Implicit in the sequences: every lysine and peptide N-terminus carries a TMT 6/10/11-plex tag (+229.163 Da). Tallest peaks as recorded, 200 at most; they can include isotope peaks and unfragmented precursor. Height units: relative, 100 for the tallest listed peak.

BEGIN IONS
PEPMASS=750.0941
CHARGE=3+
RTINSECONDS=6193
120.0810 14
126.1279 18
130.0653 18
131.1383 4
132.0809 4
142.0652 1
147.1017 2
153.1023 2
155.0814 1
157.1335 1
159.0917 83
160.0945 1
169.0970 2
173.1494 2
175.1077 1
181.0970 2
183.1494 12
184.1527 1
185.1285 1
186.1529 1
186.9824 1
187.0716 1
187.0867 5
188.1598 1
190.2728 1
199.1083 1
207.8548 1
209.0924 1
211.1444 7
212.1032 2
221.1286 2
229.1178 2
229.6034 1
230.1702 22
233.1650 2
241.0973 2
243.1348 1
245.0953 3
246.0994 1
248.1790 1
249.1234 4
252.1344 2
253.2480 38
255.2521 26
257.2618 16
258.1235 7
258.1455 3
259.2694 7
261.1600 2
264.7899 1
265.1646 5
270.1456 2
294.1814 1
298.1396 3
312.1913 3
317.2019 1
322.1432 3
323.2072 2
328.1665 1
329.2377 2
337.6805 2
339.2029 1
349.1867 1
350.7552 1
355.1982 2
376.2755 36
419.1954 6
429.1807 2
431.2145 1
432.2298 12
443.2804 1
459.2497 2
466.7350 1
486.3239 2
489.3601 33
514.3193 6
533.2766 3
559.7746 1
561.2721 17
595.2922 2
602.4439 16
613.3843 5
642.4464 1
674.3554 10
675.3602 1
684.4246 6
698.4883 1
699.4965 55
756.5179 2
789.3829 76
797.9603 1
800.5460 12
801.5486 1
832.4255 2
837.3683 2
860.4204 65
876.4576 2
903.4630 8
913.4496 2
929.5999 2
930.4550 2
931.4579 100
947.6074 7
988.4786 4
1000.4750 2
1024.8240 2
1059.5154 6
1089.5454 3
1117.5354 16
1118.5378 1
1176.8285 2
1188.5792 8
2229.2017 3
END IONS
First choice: SDELDAAWALFTPLLK (99%)
Explained intensity: 74%
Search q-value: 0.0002
Protein: Glucose-6-phosphate 1-dehydrogenase (KIW84_045972, A0A9D4XM07)
Location: 187-202
Precursor neutral mass: 2247.260 Da
Order not fixed by the main ion series: none
Peak labels: [(120.0810, "imm(F)"), (126.1279, "tag reporter"), (131.1383, "tag reporter"), (157.1335, "internal AL-28"), (159.0917, "imm(W)"), (160.0945, "imm(W) iso1"), (181.0970, "internal TP-18"), (183.1494, "internal PL-28"), (184.1527, "internal PL-28 iso1"), (185.1285, "internal AL"), (187.0716, "internal DA"), (199.1083, "internal TP"), (211.1444, "internal PL"), (221.1286, "internal FT-28"), (229.1178, "internal LD"), (230.1702, "whole tag"), (233.1650, "internal LF-28"), (243.1348, "internal EL"), (249.1234, "internal FT"), (258.1235, "internal AW"), (261.1600, "internal LF"), (294.1814, "internal TPL-18"), (312.1913, "internal TPL"), (317.2019, "b1"), (376.2755, "y1"), (432.2298, "b2"), (489.3601, "y2"), (533.2766, "a3"), (561.2721, "b3"), (602.4439, "y3"), (674.3554, "b4"), (675.3602, "b4 iso1"), (699.4965, "y4"), (789.3829, "b5"), (800.5460, "y5"), (801.5486, "y5 iso1"), (832.4255, "a6"), (860.4204, "b6"), (903.4630, "a7"), (913.4496, "b7-18"), (929.5999, "y6-18"), (931.4579, "b7"), (947.6074, "y6"), (1089.5454, "a8"), (1117.5354, "b8"), (1118.5378, "b8 iso1"), (1188.5792, "b9")]

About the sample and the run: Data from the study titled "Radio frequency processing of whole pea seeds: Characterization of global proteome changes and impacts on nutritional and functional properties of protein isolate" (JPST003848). Sample source (organism): Lathyrus oleraceus subsp. oleraceus. Conditions of this sample: material: seed protein isolate. Peptides were generated by digestion with trypsin. The experiment used Q Exactive as its mass spectrometer.